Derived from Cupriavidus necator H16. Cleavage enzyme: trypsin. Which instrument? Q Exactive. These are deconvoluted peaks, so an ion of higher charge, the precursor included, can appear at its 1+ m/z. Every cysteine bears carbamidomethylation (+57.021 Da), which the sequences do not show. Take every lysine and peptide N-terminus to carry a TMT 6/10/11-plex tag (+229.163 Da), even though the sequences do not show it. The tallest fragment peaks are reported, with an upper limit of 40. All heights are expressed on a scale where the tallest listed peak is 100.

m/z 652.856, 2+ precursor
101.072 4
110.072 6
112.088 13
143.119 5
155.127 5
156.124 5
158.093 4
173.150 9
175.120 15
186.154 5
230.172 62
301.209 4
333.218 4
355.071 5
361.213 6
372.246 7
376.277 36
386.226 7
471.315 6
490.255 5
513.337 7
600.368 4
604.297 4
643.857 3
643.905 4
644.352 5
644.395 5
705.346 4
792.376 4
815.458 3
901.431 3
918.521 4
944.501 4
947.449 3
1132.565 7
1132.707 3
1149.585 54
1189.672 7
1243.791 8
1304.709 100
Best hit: MENTSHK, almost certain, 99%
Modified residues: only the fixed ones
Elemental formula: C49[13C]8H95N13[15N]2O17S
Matched intensity: 57%
Backbone bonds with an ion: 6 of 6
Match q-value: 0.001
From protein: Response regulator, OmpR-family (ompR, Q0KBM3)
Location: 1-7
Neutral mass: 1303.697 Da
Peak assignments:
101.072 4 ?
110.072 6 immonium H
112.088 13 ?
143.119 5 ?
155.127 5 ?
156.124 5 ?
158.093 4 ?
173.150 9 ?
175.120 15 ?
186.154 5 ?
230.172 62 cleaved tag
301.209 4 ?
333.218 4 a1
355.071 5 ?
361.213 6 b1
372.246 7 ?
376.277 36 y1
386.226 7 ?
471.315 6 ?
490.255 5 b2
513.337 7 y2
600.368 4 y3
604.297 4 b3
643.857 3 prec-H2O++
643.905 4 ?
644.352 5 prec-NH3++
644.395 5 ?
705.346 4 b4
792.376 4 b5
815.458 3 y5
901.431 3 ?
918.521 4 ?
944.501 4 y6
947.449 3 ?
1132.565 7 ?
1132.707 3 ?
1149.585 54 ?
1189.672 7 ?
1243.791 8 ?
1304.709 100 prec